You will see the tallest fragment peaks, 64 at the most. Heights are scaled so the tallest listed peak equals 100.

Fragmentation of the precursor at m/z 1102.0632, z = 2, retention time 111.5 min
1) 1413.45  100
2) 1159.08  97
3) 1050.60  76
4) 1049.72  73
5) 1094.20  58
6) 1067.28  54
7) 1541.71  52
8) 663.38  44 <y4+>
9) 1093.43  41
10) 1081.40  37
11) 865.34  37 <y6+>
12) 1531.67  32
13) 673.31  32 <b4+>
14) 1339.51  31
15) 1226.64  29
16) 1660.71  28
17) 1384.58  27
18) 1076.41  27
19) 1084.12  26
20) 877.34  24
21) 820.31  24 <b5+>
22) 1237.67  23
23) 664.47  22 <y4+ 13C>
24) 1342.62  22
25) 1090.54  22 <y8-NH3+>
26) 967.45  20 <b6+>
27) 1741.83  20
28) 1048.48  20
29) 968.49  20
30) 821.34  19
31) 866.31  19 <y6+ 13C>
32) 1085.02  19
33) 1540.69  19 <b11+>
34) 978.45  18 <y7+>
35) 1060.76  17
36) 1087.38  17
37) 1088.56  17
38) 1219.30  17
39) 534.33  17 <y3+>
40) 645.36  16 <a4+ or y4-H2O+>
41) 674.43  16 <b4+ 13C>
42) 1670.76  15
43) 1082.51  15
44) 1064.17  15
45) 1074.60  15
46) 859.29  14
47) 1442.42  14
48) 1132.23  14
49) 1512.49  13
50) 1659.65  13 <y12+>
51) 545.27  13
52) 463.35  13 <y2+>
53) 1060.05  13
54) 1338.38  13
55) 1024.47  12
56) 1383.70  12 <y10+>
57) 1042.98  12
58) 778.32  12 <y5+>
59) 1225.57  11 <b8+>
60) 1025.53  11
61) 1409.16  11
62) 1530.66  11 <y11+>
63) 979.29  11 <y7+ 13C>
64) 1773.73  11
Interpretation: (tmt)-NSIEFFEEISDEASK(tmt) (prob. 0.99)
Elemental formula: C92[13C]8H153N19[15N]2O34
Theoretical neutral mass: 2202.1098 Da
Error: +0.9 ppm
Bond coverage: 10 of 14
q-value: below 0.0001
From protein: Ankyrin-2 (Ank2, Q8C8R3)
Neutral mass: 2202.112 Da

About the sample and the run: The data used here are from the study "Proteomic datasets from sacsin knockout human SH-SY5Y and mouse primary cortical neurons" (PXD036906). Organism of origin: Mus musculus. Protease for the digest: trypsin. Spectra were acquired by CID fragmentation. Fragment masses are of low resolution, good to about 0.5 m/z.